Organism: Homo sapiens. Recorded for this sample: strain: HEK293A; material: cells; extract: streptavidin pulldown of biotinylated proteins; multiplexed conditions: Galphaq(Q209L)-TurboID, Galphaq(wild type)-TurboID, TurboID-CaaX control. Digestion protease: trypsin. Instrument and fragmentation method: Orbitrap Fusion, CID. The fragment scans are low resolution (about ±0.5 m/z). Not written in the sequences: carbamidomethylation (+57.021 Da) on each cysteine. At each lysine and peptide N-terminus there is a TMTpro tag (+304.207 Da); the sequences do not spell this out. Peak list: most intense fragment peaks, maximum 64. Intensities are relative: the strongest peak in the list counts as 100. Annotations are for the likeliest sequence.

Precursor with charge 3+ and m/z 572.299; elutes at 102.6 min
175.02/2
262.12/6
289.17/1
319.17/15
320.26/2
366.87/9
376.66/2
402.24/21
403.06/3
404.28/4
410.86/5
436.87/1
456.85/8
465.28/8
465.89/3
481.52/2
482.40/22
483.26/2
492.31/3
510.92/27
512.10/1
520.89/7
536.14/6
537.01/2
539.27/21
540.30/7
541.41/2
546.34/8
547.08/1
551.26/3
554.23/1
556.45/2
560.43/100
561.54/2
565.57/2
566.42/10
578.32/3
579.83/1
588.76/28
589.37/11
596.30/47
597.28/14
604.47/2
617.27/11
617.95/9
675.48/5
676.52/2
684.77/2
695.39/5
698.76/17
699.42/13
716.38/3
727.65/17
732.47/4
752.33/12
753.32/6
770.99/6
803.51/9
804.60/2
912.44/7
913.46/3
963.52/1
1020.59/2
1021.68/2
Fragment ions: 262.12 -> y_2 +SR, 319.17 -> y_3 +G, 539.27 -> y_5 +GY, 596.30 -> y_6 +G, 695.39 -> y_7 +V, 752.33 -> y_8 +G, 376.66 -> y_8++, 912.44 -> y_9 +C, 456.85 -> y_9++, 492.31 -> y_10++ +A, 520.89 -> y_11++ +G, 556.45 -> y_12++ +A, 404.28 -> b_1 +V, 675.48 -> b_4 +SLA, 732.47 -> b_5 +G, 366.87 -> b_5++, 803.51 -> b_6 +A, 402.24 -> b_6++, 963.52 -> b_7 +C, 1020.59 -> b_8 +G, 510.92 -> b_8++, 560.43 -> b_9++ +V, 588.76 -> b_10++ +G, 617.27 -> b_11++ +G, 698.76 -> b_12++ +Y, 727.65 -> b_13++ +G, 770.99 -> b_14++ +S, 465.28 -> y_4-NH3, 578.32 -> y_6-H2O, 482.40 -> b_7++ or y_4, 566.42 -> prec-H2O+++, 540.30 -> y_5 13C, 597.28 -> y_6 13C, 676.52 -> b_4 13C, 753.32 -> y_8 13C, 804.60 -> b_6 13C, 913.46 -> y_9 13C, 1021.68 -> b_8 13C
Assignment: VSLAGACGVGGYGSR
Probability correct: 0.99
PTMs: only the fixed ones; Molecular formula: C66[13C]7H120N20[15N]2O23S; Intensity explained: 84%; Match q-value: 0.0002; Protein's organism: Homo sapiens; Neutral mass: 1713.875 Da